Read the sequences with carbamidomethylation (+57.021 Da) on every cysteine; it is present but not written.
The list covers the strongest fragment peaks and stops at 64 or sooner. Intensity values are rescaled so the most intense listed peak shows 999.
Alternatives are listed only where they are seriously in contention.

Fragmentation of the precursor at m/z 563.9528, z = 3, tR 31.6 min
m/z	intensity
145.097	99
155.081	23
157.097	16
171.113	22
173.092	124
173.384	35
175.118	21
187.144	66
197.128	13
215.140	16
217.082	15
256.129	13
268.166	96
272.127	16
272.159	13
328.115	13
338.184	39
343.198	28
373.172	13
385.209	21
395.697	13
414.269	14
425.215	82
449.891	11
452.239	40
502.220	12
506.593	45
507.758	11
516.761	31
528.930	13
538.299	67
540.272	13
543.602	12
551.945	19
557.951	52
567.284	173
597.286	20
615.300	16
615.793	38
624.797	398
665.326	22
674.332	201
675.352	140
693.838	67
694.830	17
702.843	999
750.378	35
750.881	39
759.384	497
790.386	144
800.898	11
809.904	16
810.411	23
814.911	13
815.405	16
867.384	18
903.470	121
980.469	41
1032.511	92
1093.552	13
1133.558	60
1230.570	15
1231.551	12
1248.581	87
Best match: ATLGVDTELDHLSYR (very strong, 99%)
Modifications: none; Intensity explained: 93%; Bonds covered: 14 of 14; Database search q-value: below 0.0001; Protein match: ABC1 atypical kinase-like domain-containing protein (ubiB1, A0A0D8FSK2); Position in protein: 507-521; Species: Ferrimicrobium acidiphilum; Order not fixed by the main ion series: none
Peak labels: a2 at 145.097, b2-18 at 155.081, internal GV at 157.097, internal LG at 171.113, b2 at 173.092, y1 at 175.118, internal TL-28 at 187.144, internal TL-18 at 197.128, internal TL at 215.140, internal DT at 217.082, b3-18 at 268.166, internal GVD at 272.127, internal TLG at 272.159, y2 at 338.184, b4 at 343.198, internal GVDT at 373.172, internal LGVD at 385.209, y6^2 at 395.697, y3 at 425.215, y7^2 at 452.239, y13^3 at 506.593, y8-18^2 at 507.758, y8^2 at 516.761, y4 at 538.299, y14^3 at 540.272, precursor-18^3 at 557.951, y9^2 at 567.284, y10-18^2 at 615.793, y10^2 at 624.797, y11-18^2 at 665.326, y11^2 at 674.332, y5 at 675.352, y12-18^2 at 693.838, y12^2 at 702.843, y13-18^2 at 750.378, y13-18^2 13C at 750.881, y13^2 at 759.384, y6 at 790.386, y14-18^2 at 800.898, y14^2 at 809.904, y14^2 13C at 810.411, y7 at 903.470, y8 at 1032.511, y9 at 1133.558, y10-18 at 1230.570, y10-17 at 1231.551, y10 at 1248.581

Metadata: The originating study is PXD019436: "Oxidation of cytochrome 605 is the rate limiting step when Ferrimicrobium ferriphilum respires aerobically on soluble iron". The sample under study is from Ferrimicrobium acidiphilum DSM 19497. Conditions of this sample: strain: DSM 19497; material: cells. Digestion protease: trypsin. Recorded with HCD fragmentation (instrument: Orbitrap Fusion).